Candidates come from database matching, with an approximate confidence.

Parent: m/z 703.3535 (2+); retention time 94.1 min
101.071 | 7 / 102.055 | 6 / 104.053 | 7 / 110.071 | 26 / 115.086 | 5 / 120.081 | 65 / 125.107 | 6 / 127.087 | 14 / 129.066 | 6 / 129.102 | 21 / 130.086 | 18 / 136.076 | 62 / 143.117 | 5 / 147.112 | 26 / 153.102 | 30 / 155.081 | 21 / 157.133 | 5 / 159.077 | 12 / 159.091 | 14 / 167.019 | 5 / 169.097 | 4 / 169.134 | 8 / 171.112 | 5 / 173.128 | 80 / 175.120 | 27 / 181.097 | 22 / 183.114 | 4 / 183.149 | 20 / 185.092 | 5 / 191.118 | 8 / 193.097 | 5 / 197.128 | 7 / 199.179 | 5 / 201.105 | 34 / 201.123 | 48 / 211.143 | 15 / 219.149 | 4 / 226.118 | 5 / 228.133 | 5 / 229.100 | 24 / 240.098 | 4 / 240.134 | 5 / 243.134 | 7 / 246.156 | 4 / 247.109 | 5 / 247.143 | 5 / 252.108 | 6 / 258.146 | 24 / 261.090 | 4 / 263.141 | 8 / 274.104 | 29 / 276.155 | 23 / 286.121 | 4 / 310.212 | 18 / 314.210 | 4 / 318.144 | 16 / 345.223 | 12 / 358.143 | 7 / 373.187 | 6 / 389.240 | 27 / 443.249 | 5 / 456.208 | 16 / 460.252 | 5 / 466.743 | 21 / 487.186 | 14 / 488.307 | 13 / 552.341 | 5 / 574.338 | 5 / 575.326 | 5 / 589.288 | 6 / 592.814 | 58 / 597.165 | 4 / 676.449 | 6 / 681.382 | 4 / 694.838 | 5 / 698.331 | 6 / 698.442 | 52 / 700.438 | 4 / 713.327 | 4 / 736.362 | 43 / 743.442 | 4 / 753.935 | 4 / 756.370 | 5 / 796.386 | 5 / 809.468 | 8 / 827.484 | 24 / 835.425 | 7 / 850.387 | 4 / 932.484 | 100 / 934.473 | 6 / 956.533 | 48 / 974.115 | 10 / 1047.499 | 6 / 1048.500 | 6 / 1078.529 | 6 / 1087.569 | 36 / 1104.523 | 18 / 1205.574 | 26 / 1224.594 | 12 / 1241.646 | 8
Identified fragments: y1 175.12; y2 246.16; y3 345.22; y4 460.25; y5 589.29; y6 736.36; y7 835.43; y8 932.48; y8++ 466.74; y9 1047.50; y10 1104.52; y11 1205.57; b2 201.12; b2-H2O 183.11; b5-H2O 456.21; a2 173.13; parent-NH3++ 694.84; int. TGD 274.10; imm(E) 102.06; imm(F) 120.08; y9 isotope 1048.50
Matches:
  SLTGDPVFEDVAR, high
Mods: none; Molecular formula: C61H96N16O22; Observed mass: 1404.692 Da

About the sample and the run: The sample is from Homo sapiens. Sample details: method: Q Exactive, LC-MS/MS. The fragmentation method was HCD.